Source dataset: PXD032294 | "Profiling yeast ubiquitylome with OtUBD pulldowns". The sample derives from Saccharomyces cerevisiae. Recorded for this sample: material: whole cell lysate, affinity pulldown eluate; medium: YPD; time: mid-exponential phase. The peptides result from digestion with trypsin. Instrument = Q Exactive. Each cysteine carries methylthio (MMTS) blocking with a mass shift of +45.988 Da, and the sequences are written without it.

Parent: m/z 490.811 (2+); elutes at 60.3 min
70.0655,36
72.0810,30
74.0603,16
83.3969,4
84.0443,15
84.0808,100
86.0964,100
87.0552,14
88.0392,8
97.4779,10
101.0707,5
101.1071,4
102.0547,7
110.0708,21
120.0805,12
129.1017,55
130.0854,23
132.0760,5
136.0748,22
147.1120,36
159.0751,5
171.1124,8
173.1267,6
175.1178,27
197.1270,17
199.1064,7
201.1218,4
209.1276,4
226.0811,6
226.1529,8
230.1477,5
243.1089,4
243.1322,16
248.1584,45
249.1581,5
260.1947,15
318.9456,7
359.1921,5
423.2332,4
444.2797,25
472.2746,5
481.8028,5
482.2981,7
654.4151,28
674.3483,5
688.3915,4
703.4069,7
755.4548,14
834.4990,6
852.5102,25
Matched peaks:
| m/z | ion |
|---|---|
| 70.0655 | P immonium |
| 74.0603 | T immonium |
| 84.0808 | K-NH3 immonium |
| 86.0964 | L/I immonium |
| 101.1071 | a(1)+ |
| 129.1017 | y(1)-H2O+ |
| 130.0854 | y(1)-NH3+ |
| 147.1120 | y(1)+ |
| 171.1124 | internal-PT-CO |
| 173.1267 | internal-SL-CO |
| 199.1064 | internal-PT |
| 201.1218 | internal-SL |
| 209.1276 | b(2)-NH3+ |
| 226.1529 | b(2)+ |
| 260.1947 | y(2)+ |
| 444.2797 | y(4)+ |
| 481.8028 | precursor-H2O++ |
| 482.2981 | precursor-NH3++ |
| 654.4151 | y(6)+ |
| 703.4069 | b(7)-H2O+ |
| 755.4548 | y(7)+ |
| 834.4990 | b(8)+ |
| 852.5102 | y(8)+ |
Rank 1: KPTPLPSLK
Certainty: near certain, 99%
Mods: none
Calculated mass: 979.6066 Da
Matched intensity: 63%
Protein: Protein SCP160 (SCP160, P06105)
Protein positions: 48-56
Neutral mass: 979.607 Da
Stretches of unproven order: P4-L5, P6-S7